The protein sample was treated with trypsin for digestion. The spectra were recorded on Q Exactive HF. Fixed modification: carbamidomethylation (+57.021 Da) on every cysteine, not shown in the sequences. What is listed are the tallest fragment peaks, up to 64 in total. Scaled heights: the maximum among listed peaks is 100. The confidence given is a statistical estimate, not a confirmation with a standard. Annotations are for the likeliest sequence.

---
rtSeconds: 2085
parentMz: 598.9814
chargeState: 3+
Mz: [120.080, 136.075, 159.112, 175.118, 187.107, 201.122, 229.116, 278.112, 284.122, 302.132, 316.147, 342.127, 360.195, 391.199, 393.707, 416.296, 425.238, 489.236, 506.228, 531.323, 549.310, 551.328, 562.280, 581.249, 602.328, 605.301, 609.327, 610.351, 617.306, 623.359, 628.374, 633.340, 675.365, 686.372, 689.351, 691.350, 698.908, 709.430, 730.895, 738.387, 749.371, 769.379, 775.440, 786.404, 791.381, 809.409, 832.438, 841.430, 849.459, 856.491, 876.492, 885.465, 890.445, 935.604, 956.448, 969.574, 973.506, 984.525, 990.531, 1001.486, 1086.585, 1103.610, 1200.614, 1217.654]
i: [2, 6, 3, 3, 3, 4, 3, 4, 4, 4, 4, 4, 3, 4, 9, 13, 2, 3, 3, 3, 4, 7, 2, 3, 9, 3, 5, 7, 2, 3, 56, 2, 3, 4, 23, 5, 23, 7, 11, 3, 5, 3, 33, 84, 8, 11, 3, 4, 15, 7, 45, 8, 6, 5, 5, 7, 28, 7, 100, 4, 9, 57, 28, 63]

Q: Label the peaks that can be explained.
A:
mz,ion
175.118,y1 +R
416.296,y3 +KL
531.323,y4 +D
628.374,y5 +P
775.440,y6 +F
876.492,y7 +T
990.531,y8 +N
1103.610,y9 +L
1217.654,y10 +N
609.327,y10 2+
187.107,b2 +VS
302.132,b3 +D
973.506,y8-NH3
1086.585,y9-NH3
284.122,b3-H2O
159.112,a2
201.122,DL-CO internal
229.116,DL internal
278.112,YN internal
316.147,SDL internal
120.080,imm(F)
136.075,imm(Y)

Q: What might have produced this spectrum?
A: VSDLYNLNTFPDKLR
How sure: 99%